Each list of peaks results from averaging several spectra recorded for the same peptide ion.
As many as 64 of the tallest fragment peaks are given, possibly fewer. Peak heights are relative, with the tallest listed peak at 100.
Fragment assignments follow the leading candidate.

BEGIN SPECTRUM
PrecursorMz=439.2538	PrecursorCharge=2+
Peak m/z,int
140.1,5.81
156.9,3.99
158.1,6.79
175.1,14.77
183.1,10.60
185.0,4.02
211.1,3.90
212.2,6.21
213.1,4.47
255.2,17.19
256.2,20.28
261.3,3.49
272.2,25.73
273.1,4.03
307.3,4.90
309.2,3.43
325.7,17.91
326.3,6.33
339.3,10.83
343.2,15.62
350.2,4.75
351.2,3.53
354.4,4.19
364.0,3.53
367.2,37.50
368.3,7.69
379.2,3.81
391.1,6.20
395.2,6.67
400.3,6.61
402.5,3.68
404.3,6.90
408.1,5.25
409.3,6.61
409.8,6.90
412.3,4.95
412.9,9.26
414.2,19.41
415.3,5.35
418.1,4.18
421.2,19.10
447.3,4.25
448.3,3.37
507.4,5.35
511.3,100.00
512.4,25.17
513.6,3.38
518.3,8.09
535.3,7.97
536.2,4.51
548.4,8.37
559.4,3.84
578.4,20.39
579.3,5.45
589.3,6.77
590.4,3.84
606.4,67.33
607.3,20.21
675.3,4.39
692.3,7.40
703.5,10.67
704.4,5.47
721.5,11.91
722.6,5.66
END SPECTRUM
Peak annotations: {"y1+": 175.1, "y2+": 272.2, "y3+": 343.2, "y4+": 414.2, "y5+": 511.3, "y5++": 256.2, "b2+": 211.1, "b3+": 367.2, "b5+": 535.3, "b6+": 606.4, "b7+": 703.5, "y1-NH3+": 158.1, "y2-NH3+": 255.2, "b3-NH3+": 350.2, "b4-NH3+": 447.3, "b5-NH3+": 518.3, "b6-NH3+": 589.3, "a2+": 183.1, "a3+": 339.3, "b3+ isotope": 368.3, "y4+ isotope": 415.3, "y5+ isotope": 512.4, "b6+ isotope": 607.3, "b7+ isotope": 704.4}
Call: Q(pyro)VRPAAPR
Posterior probability: 0.99
Other candidates: none close
Modifications: cyclisation to pyroglutamate on Q1
Chemical formula: C38H64N14O10
Calculated mass: 876.4930 Da
Bond coverage: 6 of 7
Protein match: Small ribosomal subunit protein eS10B (rps1002, O13614)
Organism: Schizosaccharomyces pombe

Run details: Sample source (organism): Schizosaccharomyces pombe. The peptide ions were fragmented by CID. The fragment scans are low resolution (about ±0.5 m/z).